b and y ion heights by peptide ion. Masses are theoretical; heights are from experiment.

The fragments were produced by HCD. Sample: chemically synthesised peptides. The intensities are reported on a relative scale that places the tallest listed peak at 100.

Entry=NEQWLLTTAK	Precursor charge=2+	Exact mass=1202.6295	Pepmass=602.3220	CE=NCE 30
m/e;Relative intensity;Annotation
147.113;30;y1
218.150;16;y2
244.093;48;b2
319.198;24;y3
372.151;51;b3
416.750;4;y7^2+
420.245;54;y4
480.779;2;y8^2+
533.329;63;y5
545.301;3;y9^2+
558.231;11;b4
646.413;73;y6
671.315;6;b5
832.493;100;y7
960.551;52;y8
1089.594;3;y9

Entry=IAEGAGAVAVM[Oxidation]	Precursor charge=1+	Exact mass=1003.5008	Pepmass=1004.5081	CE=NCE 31
m/e;Relative intensity;Annotation
166.053;59;y1
185.128;8;b2
265.122;72;y2
314.171;9;b3
336.159;42;y3
371.193;13;b4
435.227;42;y4
442.230;19;b5
499.251;30;b6
506.264;5;y5
563.286;8;y6
570.288;100;b7
669.357;79;b8
691.344;8;y8
740.394;44;b9
839.462;9;b10

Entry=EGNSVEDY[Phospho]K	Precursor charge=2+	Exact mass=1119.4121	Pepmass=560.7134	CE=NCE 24
m/e;Relative intensity;Annotation
147.113;4;y1
187.071;4;b2
301.114;7;b3
388.146;6;b4
390.142;22;y2
410.660;1;y6^2+
467.681;7;y7^2+
487.215;2;b5
496.192;2;y8^2+
505.169;34;y3
634.212;100;y4
731.284;3;b7
733.280;37;y5
820.312;27;y6
934.355;6;y7
991.377;3;y8

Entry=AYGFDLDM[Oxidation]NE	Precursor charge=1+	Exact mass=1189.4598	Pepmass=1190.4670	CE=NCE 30
m/e;Relative intensity;Annotation
235.108;81;b2
292.129;100;b3
409.139;61;y3
524.166;47;y4
554.225;56;b5
752.277;42;y6
782.336;34;b7

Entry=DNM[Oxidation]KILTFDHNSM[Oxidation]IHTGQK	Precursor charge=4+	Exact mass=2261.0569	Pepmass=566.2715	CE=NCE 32
m/e;Relative intensity;Annotation
147.113;65;y1
230.077;46;b2
285.653;27;y5^2+
332.193;35;y3
377.113;35;b3
390.189;42;y10^3+
428.531;19;y11^3+
433.241;100;y4
459.229;23;y8^2+
477.554;12;y12^3+
490.250;12;b8^2+
505.208;23;b4
511.237;27;y13^3+
516.251;42;y9^2+
527.234;12;b13^3+
548.931;38;y14^3+
570.299;85;y5
584.780;88;y10^2+
586.626;31;y15^3+
618.292;65;b5
642.294;69;y11^2+
663.305;15;b17^3+
673.314;35;b11^2+
678.336;23;y17^3+
683.383;23;y6
705.991;12;b18^3+
715.828;54;y12^2+
716.830;23;b12^2+
731.376;23;b6
766.352;96;y13^2+
790.348;15;b13^2+
822.894;69;y14^2+
830.419;12;y7
832.423;12;b7
846.890;12;b14^2+
879.436;31;y15^2+
917.451;19;y8
1031.494;27;y9
1094.519;15;b9

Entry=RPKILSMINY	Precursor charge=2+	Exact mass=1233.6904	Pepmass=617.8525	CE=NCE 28
m/e;Relative intensity;Annotation
182.081;16;y1
254.161;10;b2
296.124;56;y2
382.256;3;b3
409.208;7;y3
413.752;15;b7^2+
470.294;17;b8^2+
495.340;8;b4
527.315;43;b9^2+
540.249;1;y4
608.424;17;b5
627.281;2;y5
695.456;8;b6
826.497;48;b7
939.581;100;b8
981.544;2;y8
1053.624;16;b9
1078.597;2;y9

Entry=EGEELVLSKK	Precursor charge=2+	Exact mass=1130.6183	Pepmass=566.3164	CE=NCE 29
m/e;Relative intensity;Annotation
147.113;31;y1
187.071;20;b2
275.208;16;y2
316.114;17;b3
362.240;58;y3
408.763;10;y7^2+
445.157;10;b4
473.284;11;y8^2+
475.324;95;y4
501.795;37;y9^2+
558.241;10;b5
574.392;100;y5
657.309;7;b6
687.476;66;y6
816.519;45;y7
945.562;13;y8
985.520;6;b9
1002.583;11;y9

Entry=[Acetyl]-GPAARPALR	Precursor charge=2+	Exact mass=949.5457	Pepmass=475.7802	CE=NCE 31
m/e;Relative intensity;Annotation
175.119;100;y1
197.092;46;b2
268.129;44;b3
288.203;2;y2
306.701;3;y5^2+
339.166;11;b4
342.219;5;y6^2+
426.264;12;y8^2+
456.293;68;y4
495.267;28;b5
663.357;13;b7
683.431;3;y6
776.441;50;b8

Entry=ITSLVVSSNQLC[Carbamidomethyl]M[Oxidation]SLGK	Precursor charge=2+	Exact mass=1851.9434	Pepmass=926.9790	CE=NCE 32
m/e;Relative intensity;Annotation
147.113;14;y1
204.134;34;y2
215.139;29;b2
302.171;60;b3
317.218;9;y3
404.250;18;y4
415.255;29;b4
514.324;18;b5
551.286;14;y5
613.392;9;b6
670.321;8;y12^2+
711.316;42;y6
824.400;23;y7
952.459;12;y8
1066.502;22;y9
1153.534;40;y10
1240.566;100;y11
1339.634;92;y12
1438.703;29;y13
1638.819;8;y15

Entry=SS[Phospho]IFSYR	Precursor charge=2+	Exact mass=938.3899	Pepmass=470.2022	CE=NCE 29
m/e;Relative intensity;Annotation
175.119;4;y1
255.038;2;b2
286.645;4;y4^2+
338.182;4;y2
425.214;32;y3
572.283;100;y4
685.367;9;y5

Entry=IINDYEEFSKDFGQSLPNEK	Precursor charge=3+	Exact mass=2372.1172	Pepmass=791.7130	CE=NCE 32
m/e;Relative intensity;Annotation
147.113;9;y1
227.175;30;b2
244.129;1;y4^2+
276.155;8;y2
341.218;6;b3
390.198;6;y3
456.245;7;b4
487.251;100;y4
600.335;8;y5
631.822;4;y11^2+
675.338;6;y12^2+
687.367;16;y6
748.873;6;y13^2+
813.394;5;y14^2+
815.426;4;y7
872.447;24;y8
877.915;9;y15^2+
959.447;13;y16^2+
1016.960;9;y17^2+
1019.516;11;y9
1073.982;36;y18^2+
1130.524;7;y19^2+
1134.543;14;y10
1262.638;4;y11
1349.670;8;y12
1496.738;4;y13